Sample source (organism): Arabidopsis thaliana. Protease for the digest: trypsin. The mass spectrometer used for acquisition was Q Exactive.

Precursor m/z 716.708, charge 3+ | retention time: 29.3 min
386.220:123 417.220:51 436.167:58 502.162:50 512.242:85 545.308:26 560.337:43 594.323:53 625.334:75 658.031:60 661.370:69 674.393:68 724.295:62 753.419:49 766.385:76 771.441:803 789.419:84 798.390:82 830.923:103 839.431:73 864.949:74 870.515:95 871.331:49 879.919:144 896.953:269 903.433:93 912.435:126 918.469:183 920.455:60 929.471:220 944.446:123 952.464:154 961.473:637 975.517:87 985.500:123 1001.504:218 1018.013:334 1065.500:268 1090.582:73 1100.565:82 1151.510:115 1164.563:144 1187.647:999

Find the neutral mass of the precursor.
Subtract 1.00728 from the m/z and multiply the result by 3: 2147.102 Da.

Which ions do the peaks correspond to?
y5 (560.337) | y6 (674.393) | y7 (771.441) | y7^2 (386.220) | y8 (870.515) | y10 (1090.582) | y11 (1187.647) | y11^2 (594.323) | y15^2 (839.431) | y16^2 (896.953) | y18^2 (1018.013) | b8 (961.473) | b18^2 (1001.504) | y7-18 (753.419) | y14-18^2 (766.385) | y15-17^2 (830.923) | y16-64^2 (864.949) | y17-18^2 (952.464) | b8-17 (944.446) | internal PNTAQI (625.334)

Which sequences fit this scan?
ILEDQM[Oxidation]SKPGYVPNTAQIK (prob. 99%)